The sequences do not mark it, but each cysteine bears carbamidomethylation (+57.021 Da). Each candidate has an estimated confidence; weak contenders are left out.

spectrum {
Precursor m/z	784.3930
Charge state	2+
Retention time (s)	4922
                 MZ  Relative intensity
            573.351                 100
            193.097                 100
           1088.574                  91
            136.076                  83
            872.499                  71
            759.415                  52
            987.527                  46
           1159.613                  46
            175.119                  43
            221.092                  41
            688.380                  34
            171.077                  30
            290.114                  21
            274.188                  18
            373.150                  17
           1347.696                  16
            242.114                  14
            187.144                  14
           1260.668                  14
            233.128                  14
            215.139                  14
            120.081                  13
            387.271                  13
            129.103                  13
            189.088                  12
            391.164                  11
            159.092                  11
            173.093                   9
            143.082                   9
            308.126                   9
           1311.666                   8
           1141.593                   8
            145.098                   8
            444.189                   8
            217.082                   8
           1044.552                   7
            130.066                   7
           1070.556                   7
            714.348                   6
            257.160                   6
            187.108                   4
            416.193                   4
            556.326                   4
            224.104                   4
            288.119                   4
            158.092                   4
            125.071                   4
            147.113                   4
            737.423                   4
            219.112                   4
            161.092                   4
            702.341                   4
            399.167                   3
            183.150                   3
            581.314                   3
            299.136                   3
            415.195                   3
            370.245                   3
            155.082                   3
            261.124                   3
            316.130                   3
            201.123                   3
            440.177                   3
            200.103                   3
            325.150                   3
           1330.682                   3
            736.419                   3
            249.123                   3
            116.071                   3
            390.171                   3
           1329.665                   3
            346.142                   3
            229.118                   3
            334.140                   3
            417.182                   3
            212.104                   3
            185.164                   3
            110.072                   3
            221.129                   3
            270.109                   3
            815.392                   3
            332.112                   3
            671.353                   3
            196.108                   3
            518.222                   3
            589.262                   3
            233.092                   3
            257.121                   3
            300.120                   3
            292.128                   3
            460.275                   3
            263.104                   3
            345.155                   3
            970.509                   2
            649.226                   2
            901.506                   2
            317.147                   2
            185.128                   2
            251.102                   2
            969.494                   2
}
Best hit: GYSTATDLADWLVR [99%]
Precursor error: +2.3 ppm; Backbone bonds with an ion: 12 of 13; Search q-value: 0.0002; Precursor neutral mass: 1566.771 Da
Ions assigned: imm(Y) at 136.076; int(TA-CO) at 145.098; int(TA-H2O) at 155.082; y1-NH3 at 158.092; imm(W) at 159.092; int(ST-CO) at 161.092; int(ST-H2O) at 171.077; int(TA) at 173.093; y1 at 175.119; int(LA) at 185.128; int(ST) at 189.088; a2 at 193.097; int(DL-CO) at 201.123; int(TD) at 217.082; b2 at 221.092; int(DL) at 229.118; int(YS-H2O) at 233.092; int(YS) at 251.102; y2-NH3 at 257.160; int(ATD-H2O) at 270.109; y2 at 274.188; int(ATD) at 288.119; b3-H2O at 290.114; b3 at 308.126; y3-NH3 at 370.245; int(ADW) at 373.150; y3 at 387.271; b4-H2O at 391.164; int(DWL) at 415.195; y4-NH3 at 556.326; y4 at 573.351; y5-NH3 at 671.353; y5 at 688.380; y6 at 759.415; y7 at 872.499; y8-NH3 at 970.509; y8 at 987.527; y9-H2O at 1070.556; y9 at 1088.574; y10-H2O at 1141.593; y10 at 1159.613; y11 at 1260.668; y12 at 1347.696

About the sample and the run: Sample from Hyphomicrobium sp. MC8b. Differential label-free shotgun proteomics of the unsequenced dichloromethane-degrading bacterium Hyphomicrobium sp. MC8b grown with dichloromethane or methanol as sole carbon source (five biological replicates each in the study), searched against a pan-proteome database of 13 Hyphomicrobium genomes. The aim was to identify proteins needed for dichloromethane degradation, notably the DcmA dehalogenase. The sample: strain: MC8b; material: cells; medium: mineral minimal medium; time: exponential phase; genome: PRJEB40967. The proteins underwent trypsin digestion. The instrument used was Q Exactive HF.